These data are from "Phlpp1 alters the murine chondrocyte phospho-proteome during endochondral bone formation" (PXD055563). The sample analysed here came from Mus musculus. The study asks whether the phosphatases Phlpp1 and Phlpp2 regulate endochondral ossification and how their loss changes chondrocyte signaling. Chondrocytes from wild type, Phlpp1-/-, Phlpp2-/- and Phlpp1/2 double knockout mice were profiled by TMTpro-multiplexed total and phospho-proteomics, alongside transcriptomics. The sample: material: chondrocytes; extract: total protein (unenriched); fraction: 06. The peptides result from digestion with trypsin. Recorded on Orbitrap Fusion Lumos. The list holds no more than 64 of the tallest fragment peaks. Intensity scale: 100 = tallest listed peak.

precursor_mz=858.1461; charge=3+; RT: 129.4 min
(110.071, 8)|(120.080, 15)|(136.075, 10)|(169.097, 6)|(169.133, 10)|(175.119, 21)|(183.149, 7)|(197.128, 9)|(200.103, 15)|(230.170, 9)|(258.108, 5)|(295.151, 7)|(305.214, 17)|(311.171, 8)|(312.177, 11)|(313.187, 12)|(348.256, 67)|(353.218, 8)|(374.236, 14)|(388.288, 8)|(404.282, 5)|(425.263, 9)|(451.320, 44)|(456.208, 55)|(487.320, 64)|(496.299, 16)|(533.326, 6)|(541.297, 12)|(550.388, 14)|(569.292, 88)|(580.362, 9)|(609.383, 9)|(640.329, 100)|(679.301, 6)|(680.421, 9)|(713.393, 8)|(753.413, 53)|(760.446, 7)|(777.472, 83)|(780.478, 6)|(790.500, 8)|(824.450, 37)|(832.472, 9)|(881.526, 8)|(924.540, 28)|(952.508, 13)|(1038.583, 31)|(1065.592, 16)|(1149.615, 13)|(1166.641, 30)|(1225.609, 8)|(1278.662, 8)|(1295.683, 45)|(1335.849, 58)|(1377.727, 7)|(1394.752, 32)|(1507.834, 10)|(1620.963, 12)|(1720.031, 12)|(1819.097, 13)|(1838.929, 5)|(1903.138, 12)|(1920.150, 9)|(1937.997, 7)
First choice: [+304.2071]-C[+47.9847]IALAQLLVEQNFPAIAIHR - high
Mass error: -0.1 ppm
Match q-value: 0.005
Taxon: Mus musculus
Annotation: 110.071 (immonium H) | 120.080 (immonium F) | 169.097 (int. PA) | 175.119 (y1+) | 200.103 (int. AQ) | 258.108 (int. EQ) | 295.151 (y2-NH3+) | 305.214 (cleaved tag) | 312.177 (y2+) | 313.187 (int. LAQ) | 353.218 (int. PAIA) | 425.263 (y3+) | 456.208 (b1+) | 496.299 (y4+) | 541.297 (a2+) | 569.292 (b2+) | 609.383 (y5+) | 640.329 (b3+) | 680.421 (y6+) | 753.413 (b4+) | 760.446 (y7-NH3+) | 777.472 (y7+) | 824.450 (b5+) | 924.540 (y8+) | 952.508 (b6+) | 1038.583 (y9+) | 1065.592 (b7+) | 1149.615 (y10-NH3+) | 1166.641 (y10+) | 1278.662 (y11-NH3+) | 1295.683 (y11+) | 1377.727 (y12-NH3+) | 1394.752 (y12+) | 1507.834 (y13+)